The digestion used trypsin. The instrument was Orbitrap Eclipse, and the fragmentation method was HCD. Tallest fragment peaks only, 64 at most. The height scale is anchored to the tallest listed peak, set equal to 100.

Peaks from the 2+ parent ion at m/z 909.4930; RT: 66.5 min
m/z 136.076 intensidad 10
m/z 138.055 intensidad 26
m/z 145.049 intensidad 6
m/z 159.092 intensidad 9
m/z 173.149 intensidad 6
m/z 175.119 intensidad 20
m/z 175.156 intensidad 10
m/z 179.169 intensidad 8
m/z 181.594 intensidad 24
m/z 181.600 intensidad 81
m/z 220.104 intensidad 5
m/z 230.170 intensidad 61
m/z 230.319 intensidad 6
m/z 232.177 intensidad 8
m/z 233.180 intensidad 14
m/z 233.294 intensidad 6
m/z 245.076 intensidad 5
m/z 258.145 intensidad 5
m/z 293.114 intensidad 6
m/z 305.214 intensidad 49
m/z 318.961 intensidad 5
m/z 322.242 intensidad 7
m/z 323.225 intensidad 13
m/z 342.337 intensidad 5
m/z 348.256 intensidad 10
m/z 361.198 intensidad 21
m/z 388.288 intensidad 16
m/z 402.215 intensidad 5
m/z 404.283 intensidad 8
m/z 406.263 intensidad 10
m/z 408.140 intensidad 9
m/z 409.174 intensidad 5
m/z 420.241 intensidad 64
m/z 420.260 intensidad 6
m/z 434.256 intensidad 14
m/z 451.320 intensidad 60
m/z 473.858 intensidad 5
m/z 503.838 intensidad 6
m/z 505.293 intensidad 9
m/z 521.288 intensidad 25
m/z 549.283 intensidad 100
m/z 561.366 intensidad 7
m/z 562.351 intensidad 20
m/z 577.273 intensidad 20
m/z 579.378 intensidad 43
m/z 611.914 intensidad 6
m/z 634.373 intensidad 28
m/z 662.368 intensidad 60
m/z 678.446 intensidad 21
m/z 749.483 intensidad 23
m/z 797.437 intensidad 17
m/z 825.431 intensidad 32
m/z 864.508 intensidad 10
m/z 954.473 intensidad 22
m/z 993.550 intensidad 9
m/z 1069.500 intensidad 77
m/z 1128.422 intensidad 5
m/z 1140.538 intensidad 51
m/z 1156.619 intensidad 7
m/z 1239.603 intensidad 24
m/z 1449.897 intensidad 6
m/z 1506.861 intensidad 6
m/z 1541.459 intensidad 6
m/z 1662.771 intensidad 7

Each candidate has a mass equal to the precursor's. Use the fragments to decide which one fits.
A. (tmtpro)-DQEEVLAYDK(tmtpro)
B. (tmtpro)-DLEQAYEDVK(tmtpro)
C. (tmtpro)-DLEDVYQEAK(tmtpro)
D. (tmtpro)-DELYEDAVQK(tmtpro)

D, i.e. (tmtpro)-DELYEDAVQK(tmtpro). b and y ion matches: 2 for A, 4 for B, 4 for C and 15 for D.

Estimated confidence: 99%
Matched peaks: 549.283 is b2+; 1069.500 is b6+; 420.241 is b1+; 451.320 is y1+; 662.368 is b3+; 1140.538 is b7+; 305.214 is whole tag; 579.378 is y2+; 825.431 is b4+; 634.373 is a3+; 521.288 is a2+; 1239.603 is b8+; 749.483 is y4+; 954.473 is b5+; 678.446 is y3+; 562.351 is y2-NH3+; 797.437 is a4+; 136.076 is immonium Y; 864.508 is y5+; 408.140 is int(YED); 993.550 is y6+; 1156.619 is y7+; 561.366 is y2-H2O+; 293.114 is int(YE); 245.076 is int(ED)